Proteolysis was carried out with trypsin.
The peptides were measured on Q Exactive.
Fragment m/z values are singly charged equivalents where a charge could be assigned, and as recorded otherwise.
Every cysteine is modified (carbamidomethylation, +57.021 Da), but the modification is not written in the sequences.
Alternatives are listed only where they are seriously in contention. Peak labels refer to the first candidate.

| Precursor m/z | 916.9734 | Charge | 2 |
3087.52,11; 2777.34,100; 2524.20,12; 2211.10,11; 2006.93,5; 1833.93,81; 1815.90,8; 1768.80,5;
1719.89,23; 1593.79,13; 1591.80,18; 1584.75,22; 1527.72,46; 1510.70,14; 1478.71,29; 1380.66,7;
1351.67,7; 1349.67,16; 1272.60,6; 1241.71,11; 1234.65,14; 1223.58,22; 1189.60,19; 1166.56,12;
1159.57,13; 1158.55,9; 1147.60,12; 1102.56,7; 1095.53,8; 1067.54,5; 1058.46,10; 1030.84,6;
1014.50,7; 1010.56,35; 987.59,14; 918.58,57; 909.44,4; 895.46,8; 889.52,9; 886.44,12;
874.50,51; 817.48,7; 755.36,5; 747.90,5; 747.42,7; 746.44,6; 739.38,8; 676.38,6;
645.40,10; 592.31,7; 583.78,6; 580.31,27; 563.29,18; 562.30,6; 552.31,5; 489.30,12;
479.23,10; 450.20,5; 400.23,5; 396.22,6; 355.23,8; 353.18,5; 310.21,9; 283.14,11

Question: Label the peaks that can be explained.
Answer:
- 489.30: y5
- 645.40: y7 +GV
- 746.44: y8 +T
- 817.48: y9 +A
- 874.50: y10 +G
- 987.59: y11 +I
- 1147.60: y12 +C
- 1234.65: y13 +S
- 1349.67: y14 +D
- 1478.71: y15 +E
- 1591.80: y16 +I
- 355.23: b3 +IQI
- 400.23: y9-H2O^2

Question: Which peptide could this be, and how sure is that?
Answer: IQIEDSCIGATGVSALAK - 99%